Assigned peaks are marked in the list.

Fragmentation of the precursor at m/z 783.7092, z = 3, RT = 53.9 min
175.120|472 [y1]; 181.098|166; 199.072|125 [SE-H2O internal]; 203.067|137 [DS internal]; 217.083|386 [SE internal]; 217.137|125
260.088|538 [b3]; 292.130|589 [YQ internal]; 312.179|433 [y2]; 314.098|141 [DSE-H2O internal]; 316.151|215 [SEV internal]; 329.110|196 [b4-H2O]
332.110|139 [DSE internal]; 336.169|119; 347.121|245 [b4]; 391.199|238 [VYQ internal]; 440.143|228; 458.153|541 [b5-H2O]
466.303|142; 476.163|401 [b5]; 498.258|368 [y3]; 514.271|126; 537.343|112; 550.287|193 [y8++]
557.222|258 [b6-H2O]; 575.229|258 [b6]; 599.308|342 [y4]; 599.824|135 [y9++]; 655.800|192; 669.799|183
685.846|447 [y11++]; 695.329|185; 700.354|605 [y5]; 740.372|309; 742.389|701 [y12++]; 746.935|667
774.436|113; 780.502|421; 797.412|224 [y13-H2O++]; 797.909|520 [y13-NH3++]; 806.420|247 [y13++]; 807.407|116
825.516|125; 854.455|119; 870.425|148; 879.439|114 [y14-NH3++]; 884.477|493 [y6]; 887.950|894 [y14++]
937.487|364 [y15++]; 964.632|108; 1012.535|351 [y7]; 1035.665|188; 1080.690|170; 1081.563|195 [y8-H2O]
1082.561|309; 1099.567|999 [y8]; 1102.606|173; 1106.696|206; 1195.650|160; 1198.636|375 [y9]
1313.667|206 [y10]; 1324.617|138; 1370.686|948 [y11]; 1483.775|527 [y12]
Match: SGDSEVYQLGDVSQK[Propionyl]TTWHR (probable)
Formula: C101H153N29O36
Error: +1.0 ppm
Explained intensity: 74%
Bond coverage: 17 of 19
Taxon: Homo sapiens
Observed mass: 2348.106 Da
Order not fixed by the main ion series: S1-D3

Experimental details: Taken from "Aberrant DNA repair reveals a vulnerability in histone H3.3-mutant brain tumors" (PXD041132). The material is from Homo sapiens. Experimental condition: strain: U2OS; material: cells (histone gel bands from total extract). Proteolysis was carried out with trypsin. Run on Q Exactive HF, fragmented with HCD.